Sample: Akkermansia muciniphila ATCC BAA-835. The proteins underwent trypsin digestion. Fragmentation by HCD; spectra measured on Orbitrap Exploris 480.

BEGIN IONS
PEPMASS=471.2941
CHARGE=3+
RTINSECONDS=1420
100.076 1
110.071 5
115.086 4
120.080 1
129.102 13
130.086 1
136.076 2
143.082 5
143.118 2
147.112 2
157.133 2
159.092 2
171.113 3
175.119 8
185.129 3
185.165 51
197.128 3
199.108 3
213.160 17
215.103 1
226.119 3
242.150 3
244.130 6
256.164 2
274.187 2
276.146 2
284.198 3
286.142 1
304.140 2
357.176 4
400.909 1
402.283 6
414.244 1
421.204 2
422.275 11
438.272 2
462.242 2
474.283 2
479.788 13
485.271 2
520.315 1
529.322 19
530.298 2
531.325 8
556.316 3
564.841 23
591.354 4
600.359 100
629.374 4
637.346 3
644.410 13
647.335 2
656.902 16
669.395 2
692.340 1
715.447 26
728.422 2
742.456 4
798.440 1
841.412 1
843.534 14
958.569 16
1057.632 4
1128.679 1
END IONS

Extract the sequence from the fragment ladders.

In neutral form, the 3+ precursor at m/z 471.2941 has a mass of 1410.860 Da.

The y series is read from the C-terminus and starts from water plus a proton (19.018):
y1 175.119: +156.101 = R
y2 274.187: +99.068 = V
y3 402.283: +128.096 = K
y4 531.325: +129.042 = E
y5 644.410: +113.085 = L/I
y6 715.447: +71.037 = A
y7 843.534: +128.087 = K
y8 958.569: +115.035 = D
y9 1057.632: +99.063 = V
y10 1128.679: +71.047 = A
Mass difference, last y ion to MH+: 283.19 = an unassigned stretch

b series (read from the N-terminus; start 1.007, a proton):
b2 213.160: +212.153 = a gap that may be L/I + V (this step gives no order)
b3 284.198: +71.038 = A

The steps fix {212.153}AAVDKALEKVR, where a mass stands for residues that they leave open. L = Leu or Ile.

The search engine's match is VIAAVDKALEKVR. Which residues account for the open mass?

- VI: calculated 212.152, observed 212.153
Whole peptide: calculated 1410.856 Da, measured 1410.860.

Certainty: confident, 99%
Peak assignments:
- 175.119: y1
- 274.187: y2
- 402.283: y3
- 531.325: y4
- 644.410: y5
- 715.447: y6
- 843.534: y7
- 422.275: y7++
- 958.569: y8
- 479.788: y8++
- 1057.632: y9
- 529.322: y9++
- 1128.679: y10
- 564.841: y10++
- 600.359: y11++
- 656.902: y12++
- 438.272: y12+++
- 213.160: b2
- 284.198: b3
- 520.315: y9-H2O++
- 591.354: y11-H2O++
- 185.165: a2
- 115.086: int(AA-CO)
- 143.082: int(AA)
- 143.118: int(AV-CO)
- 157.133: int(IA-CO)
- 171.113: int(AV)
- 185.129: int(IA)
- 215.103: int(VD)
- 242.150: int(AAV)
- 244.130: int(DK)
- 256.164: int(IAA)
- 286.142: int(AVD)
- 357.176: int(AAVD)